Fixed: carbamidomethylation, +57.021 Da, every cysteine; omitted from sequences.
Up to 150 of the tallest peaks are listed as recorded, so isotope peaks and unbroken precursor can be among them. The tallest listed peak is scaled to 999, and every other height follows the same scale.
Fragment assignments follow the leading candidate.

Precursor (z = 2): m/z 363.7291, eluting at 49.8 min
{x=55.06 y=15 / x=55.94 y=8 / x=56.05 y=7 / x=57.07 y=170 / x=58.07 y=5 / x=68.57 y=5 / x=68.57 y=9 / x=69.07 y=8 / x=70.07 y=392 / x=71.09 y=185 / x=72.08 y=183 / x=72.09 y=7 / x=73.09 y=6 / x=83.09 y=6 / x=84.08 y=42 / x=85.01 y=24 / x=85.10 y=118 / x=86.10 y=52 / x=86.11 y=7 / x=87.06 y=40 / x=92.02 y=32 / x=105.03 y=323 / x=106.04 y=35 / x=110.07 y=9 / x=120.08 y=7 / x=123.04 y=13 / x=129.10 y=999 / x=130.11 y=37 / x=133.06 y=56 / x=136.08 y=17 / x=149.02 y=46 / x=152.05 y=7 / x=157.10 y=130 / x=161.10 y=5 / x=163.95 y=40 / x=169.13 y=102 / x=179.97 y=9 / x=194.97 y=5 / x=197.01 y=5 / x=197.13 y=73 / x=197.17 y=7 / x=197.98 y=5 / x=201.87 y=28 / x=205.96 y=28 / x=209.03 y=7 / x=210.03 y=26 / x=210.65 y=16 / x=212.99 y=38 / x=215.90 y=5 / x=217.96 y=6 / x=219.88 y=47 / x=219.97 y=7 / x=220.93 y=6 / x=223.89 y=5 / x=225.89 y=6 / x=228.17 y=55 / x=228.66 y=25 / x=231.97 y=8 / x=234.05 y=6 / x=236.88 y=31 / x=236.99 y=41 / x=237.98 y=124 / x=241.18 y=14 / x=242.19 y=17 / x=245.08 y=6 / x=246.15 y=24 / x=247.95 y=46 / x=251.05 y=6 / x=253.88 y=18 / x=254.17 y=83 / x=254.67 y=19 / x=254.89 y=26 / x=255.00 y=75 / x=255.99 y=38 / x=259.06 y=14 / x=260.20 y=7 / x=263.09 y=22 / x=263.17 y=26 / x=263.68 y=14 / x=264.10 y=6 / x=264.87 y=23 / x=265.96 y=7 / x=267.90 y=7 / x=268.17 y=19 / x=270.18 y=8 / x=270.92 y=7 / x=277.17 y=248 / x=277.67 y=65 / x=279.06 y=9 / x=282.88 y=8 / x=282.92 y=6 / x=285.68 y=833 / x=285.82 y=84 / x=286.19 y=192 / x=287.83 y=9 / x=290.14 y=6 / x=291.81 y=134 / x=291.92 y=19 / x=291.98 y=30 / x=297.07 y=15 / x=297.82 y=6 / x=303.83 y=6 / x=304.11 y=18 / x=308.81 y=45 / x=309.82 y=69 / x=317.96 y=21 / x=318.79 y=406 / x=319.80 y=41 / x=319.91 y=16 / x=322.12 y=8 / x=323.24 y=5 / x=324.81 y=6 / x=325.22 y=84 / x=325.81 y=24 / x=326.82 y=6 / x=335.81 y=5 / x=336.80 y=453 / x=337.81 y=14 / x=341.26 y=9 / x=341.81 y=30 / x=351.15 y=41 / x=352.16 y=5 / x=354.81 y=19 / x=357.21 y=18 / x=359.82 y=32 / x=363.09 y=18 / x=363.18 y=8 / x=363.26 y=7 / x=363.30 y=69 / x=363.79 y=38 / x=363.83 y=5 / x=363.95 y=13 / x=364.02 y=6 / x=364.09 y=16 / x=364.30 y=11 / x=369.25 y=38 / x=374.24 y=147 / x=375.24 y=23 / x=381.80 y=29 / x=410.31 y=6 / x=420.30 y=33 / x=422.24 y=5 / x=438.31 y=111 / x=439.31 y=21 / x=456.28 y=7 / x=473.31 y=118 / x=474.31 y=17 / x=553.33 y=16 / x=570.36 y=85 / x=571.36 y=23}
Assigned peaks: 70.07 -> Imm-P, 72.08 -> Imm-V, 73.09 -> Imm-V 13C, 84.08 -> Imm-K-NH3, 86.10 -> Imm-L/I, 87.06 -> Imm-N, 129.10 -> a2, 130.11 -> a2 13C, 133.06 -> y1, 157.10 -> b2, 169.13 -> internal-VP-CO, 197.13 -> internal-VP, 228.17 -> internal-VK, 242.19 -> internal-KL, 246.15 -> y2, 277.17 -> y5-NH3++, 277.67 -> y5-NH3++ 13C, 285.68 -> y5++, 286.19 -> y5++ 13C, 325.22 -> internal-PVK, 341.26 -> internal-VKL, 357.21 -> y3-NH3, 374.24 -> y3, 375.24 -> y3 13C, 438.31 -> internal-PVKL, 439.31 -> internal-PVKL 13C, 473.31 -> y4, 474.31 -> y4 13C, 553.33 -> y5-NH3, 570.36 -> y5
Potential peptides:
1. GVPVKLN (confidence 95%)
Molecular formula: C33H59N9O9
Error: +0.1 ppm
Share of listed intensity explained: 51%
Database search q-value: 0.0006
Residues the ladder does not order: G1-V2

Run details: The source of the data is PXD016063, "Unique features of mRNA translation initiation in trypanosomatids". Species listed for the study: Leishmania tarentolae and Trypanosoma cruzi strain CL Brener. Proteins were subjected to digestion with trypsin. MS/MS acquired on Q Exactive.